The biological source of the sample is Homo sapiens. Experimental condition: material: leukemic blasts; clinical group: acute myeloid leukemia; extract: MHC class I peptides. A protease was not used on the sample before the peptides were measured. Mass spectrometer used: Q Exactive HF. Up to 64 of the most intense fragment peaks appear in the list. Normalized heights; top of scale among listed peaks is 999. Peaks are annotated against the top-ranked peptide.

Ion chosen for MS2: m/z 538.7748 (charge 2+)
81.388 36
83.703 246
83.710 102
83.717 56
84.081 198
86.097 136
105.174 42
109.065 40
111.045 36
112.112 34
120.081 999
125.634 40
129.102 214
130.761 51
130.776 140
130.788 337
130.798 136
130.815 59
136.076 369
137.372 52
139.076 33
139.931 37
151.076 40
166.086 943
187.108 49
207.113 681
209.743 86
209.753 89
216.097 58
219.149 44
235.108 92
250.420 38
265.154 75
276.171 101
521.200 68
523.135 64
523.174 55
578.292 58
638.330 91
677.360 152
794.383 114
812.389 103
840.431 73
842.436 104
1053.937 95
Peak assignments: 166.09 y1+ +F, 265.15 y2+ +V, 842.44 y7+, 235.11 b2+ +AY, 638.33 b5+ +FKQ, 812.39 b7+ +SS, 677.36 y6-H2O+, 794.38 b7-H2O+, 207.11 a2+, 187.11 int(SV), 216.10 int(QS), 276.17 int(FK), 84.08 imm(K-NH3), 120.08 imm(F), 136.08 imm(Y)
Top hit: AYFKQSSVF
Est. probability: 98%
Mods: none
Elemental formula: C52H73N11O14
Calculated monoisotopic mass: 1075.5338 Da
Intensity explained: 62%
Protein: Methylcytosine dioxygenase TET2 (TET2, Q6N021)
Residues: 379-387
Organism: Homo sapiens
Observed mass: 1075.535 Da